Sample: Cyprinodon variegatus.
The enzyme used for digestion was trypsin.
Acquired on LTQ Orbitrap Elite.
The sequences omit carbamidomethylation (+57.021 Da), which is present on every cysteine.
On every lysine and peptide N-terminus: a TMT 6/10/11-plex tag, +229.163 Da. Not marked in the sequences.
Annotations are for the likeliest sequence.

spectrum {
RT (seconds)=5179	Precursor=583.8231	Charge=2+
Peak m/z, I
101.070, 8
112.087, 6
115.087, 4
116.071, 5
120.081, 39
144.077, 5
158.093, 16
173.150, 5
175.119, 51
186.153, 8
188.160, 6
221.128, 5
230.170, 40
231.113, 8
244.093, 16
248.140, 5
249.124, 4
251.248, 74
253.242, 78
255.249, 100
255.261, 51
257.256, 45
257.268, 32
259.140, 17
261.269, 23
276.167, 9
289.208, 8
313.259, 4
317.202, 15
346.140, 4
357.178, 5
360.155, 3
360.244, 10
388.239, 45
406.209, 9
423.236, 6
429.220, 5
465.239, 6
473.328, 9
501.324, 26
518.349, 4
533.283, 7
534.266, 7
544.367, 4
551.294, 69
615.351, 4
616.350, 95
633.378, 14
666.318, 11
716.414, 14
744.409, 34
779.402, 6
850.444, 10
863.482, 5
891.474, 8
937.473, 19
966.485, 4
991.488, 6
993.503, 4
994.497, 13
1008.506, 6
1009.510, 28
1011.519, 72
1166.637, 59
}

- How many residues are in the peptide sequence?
  A total of 8 residues.

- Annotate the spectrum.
  175.12 is y1 +R; 276.17 is y2 +T; 423.24 is y3 +F; 551.29 is y4 +Q; 666.32 is y5 +D; 779.40 is y6 +I; 850.44 is y7 +A; 317.20 is b1 +S; 388.24 is b2 +A; 501.32 is b3 +I; 616.35 is b4 +D; 744.41 is b5 +Q; 891.47 is b6 +F; 158.09 is y1-NH3; 259.14 is y2-NH3; 406.21 is y3-NH3; 533.28 is y4-H2O; 534.27 is y4-NH3; 289.21 is a1; 360.24 is a2; 473.33 is a3; 716.41 is a5; 863.48 is a6; 1166.64 is precursor; 357.18 is internal-IDQ; 101.07 is immonium Q; 112.09 is immonium R-NH3; 120.08 is immonium F; 230.17 is intact tag

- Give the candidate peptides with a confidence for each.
  SAIDQFTR
How sure: 0.99

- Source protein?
  Zgc:101858 (A0A3Q2E055), residues 168 to 175.

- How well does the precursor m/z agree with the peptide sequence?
  Since the calculated m/z is 583.8220, the error works out to +1.9 ppm.

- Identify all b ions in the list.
  b1, b2, b3, b4, b5 and b6.

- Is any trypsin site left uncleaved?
  There are none.